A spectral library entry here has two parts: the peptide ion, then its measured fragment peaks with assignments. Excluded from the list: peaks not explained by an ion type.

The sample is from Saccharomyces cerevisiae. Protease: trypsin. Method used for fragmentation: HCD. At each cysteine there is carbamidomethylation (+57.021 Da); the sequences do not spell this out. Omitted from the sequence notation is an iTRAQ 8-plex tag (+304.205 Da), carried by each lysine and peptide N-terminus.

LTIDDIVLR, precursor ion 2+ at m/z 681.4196
158.092	79	y1-NH3
175.119	708	y1
271.176	248	y2-NH3
288.203	148	y2
305.214	111	cleaved tag
328.186	73	internal DIV
330.166	49	internal TID
344.145	114	internal IDD
370.244	74	y3-NH3
387.271	103	y3
390.304	95	a1
418.298	236	b1
443.213	44	internal DDIV
445.193	217	internal TIDD
483.329	26	y4-NH3
500.355	999	y4
501.335	65	b2-H2O
519.346	182	b2
598.355	80	y5-NH3
615.382	682	y5
632.429	52	b3
713.381	58	y6-NH3
730.409	54	y6
747.457	77	b4
843.494	70	y7
862.483	599	b5
944.540	100	y8
975.567	75	b6
Estimated confidence: confident, 99%

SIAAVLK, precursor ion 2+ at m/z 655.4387
305.214	303	cleaved tag
355.235	61	internal IAAV
364.251	173	a1
392.246	705	b1
451.320	529	y1
477.335	175	a2
487.323	86	b2-H2O
505.331	472	b2
564.404	473	y2
576.368	826	b3
647.405	999	b4
663.473	182	y3
718.479	94	a5
734.511	146	y4
746.474	339	b5
805.546	142	y5
859.556	134	b6
Estimated confidence: confident, 99%

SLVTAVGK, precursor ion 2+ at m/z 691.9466
254.150	33	internal VTA-H2O
272.161	38	internal VTA
296.196	29	internal LVT-H2O
305.214	416	cleaved tag
314.207	28	internal LVT
364.251	176	a1
392.246	999	b1
451.320	312	y1
477.336	250	a2
487.320	168	b2-H2O
505.331	897	b2
508.341	643	y2
576.404	227	a3
604.399	674	b3
607.410	306	y3
661.419	111	y4-NH3
677.448	80	a4
678.447	221	y4
687.435	204	b4-H2O
705.447	609	b4
748.488	74	a5
758.473	265	b5-H2O
776.484	564	b5
779.495	320	y5
847.556	28	a6
875.552	232	b6
878.562	79	y6
932.574	80	b7
991.645	50	y7
Estimated confidence: confident, 99%